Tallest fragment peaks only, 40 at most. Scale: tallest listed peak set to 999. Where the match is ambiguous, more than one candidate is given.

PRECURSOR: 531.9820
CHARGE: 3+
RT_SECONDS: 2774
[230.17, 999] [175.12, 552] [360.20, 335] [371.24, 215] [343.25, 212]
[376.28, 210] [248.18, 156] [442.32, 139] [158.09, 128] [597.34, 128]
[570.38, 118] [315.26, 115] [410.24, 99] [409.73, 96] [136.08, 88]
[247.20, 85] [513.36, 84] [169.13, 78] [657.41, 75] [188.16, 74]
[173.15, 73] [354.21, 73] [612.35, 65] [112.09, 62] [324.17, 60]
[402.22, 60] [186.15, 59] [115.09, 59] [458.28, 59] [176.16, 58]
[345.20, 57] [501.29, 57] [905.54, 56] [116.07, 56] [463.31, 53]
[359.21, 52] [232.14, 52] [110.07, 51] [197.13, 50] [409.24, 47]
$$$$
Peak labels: 175.12 [y1] | 371.24 [y3] | 597.34 [y5] | 343.25 [b1] | 442.32 [b2] | 513.36 [b3] | 570.38 [b4] | 657.41 [b5] | 612.35 [b10 2+] | 158.09 [y1-NH3] | 354.21 [y3-NH3] | 315.26 [a1] | 112.09 [R-NH3 immonium] | 230.17 [tag ion]
Possible sequences:
  [TMT6plex]-LVAGSPSRPEPVR [99%]
Modifications: a TMT 6/10/11-plex tag on the N-terminus
Error: +2.5 ppm
Bonds covered: 8 of 12
Measured neutral mass: 1592.924 Da

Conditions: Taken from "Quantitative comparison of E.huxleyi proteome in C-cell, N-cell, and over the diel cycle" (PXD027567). The sample is from Emiliania huxleyi. Proteins were proteolysed with trypsin. The fragmentation method was HCD, and the measurements were made on Q Exactive HF.